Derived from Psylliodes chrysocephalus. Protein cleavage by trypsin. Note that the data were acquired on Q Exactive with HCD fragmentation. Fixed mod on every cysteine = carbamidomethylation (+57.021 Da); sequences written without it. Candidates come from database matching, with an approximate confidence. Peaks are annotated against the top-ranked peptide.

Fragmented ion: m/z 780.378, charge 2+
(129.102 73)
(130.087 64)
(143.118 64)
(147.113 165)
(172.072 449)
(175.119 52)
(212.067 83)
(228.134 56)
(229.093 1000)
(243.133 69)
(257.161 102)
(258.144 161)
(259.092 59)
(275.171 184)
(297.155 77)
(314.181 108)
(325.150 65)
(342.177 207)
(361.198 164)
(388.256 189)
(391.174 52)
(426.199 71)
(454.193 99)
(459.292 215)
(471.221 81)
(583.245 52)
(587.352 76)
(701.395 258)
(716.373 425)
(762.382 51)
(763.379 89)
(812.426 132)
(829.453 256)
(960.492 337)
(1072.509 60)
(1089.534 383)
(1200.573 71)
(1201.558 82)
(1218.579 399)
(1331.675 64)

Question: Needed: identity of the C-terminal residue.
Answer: Lysine [K].

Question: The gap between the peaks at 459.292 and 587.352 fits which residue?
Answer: Gap of 128.060 observed, consistent with residue mass 128.059 for glutamine (Q).

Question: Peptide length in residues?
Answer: The peptide has 14 residues.

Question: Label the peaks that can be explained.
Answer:
147.113	y1
275.171	y2
388.256	y3
459.292	y4
587.352	y5
701.395	y6
829.453	y7
960.492	y8
1089.534	y9
1218.579	y10
172.072	b2
229.093	b3
342.177	b4
471.221	b5
129.102	y1-H2O
130.087	y1-NH3
257.161	y2-H2O
258.144	y2-NH3
812.426	y7-NH3
1072.509	y9-NH3
1200.573	y10-H2O
1201.558	y10-NH3
212.067	b3-NH3
325.150	b4-NH3
454.193	b5-NH3
314.181	a4
228.134	int. GGL
243.133	int. LE
259.092	int. EE

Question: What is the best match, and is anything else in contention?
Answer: NGGLEEMQNQALQK [0.99]

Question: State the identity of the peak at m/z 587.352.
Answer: m/z 587.352 represents y5, namely the last 5 residues (QALQK), charge 1+.

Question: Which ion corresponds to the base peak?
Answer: m/z 229.093 is due to b3, that is, the first 3 residues (NGG), charge 1+.